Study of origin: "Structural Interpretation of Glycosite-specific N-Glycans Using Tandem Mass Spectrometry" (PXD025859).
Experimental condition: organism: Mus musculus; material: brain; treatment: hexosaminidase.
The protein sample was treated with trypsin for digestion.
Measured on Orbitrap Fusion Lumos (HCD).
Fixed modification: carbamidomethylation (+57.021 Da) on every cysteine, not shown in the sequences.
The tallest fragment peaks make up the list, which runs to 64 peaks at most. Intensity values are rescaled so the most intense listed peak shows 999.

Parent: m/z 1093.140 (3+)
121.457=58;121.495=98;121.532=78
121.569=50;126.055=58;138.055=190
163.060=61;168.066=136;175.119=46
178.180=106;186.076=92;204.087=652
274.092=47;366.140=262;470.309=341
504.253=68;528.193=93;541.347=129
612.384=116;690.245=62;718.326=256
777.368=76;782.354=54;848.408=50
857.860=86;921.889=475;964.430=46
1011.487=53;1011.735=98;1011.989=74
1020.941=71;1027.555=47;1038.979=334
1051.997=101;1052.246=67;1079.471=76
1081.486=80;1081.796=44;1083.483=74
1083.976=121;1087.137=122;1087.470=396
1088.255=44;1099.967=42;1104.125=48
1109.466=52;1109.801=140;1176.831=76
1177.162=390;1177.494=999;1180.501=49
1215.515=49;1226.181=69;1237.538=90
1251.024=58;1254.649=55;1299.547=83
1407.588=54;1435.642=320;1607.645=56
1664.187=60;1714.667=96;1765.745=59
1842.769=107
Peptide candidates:
  AADAHVDAHYYEQNEQPTGTCAACITGGNR: 0.90
Modified residues: only the fixed ones; Molecular formula: C134H201N43O50S2; Monoisotopic mass: 3276.3949 Da; Source protein: Adenosine kinase (Adk, P55264); Neutral mass: 3276.398 Da; Residues whose order the peaks leave open: A1-E15, P17-T18, G19-T20, C21-A22, C24-I25, T26-N29
Fragment ions:
175.119 y1
504.253 y5
718.326 y14^2
777.368 y7
782.354 y15^2
848.408 y8
857.860 b15^2
921.889 b16^2
1020.941 b18^2
1079.471 y10
1087.137 parent-H2O^3
1087.470 parent-NH3^3
1099.967 b20^2
1215.515 b22^2
1237.538 y12
1251.024 b23^2
1435.642 y14
1842.769 b16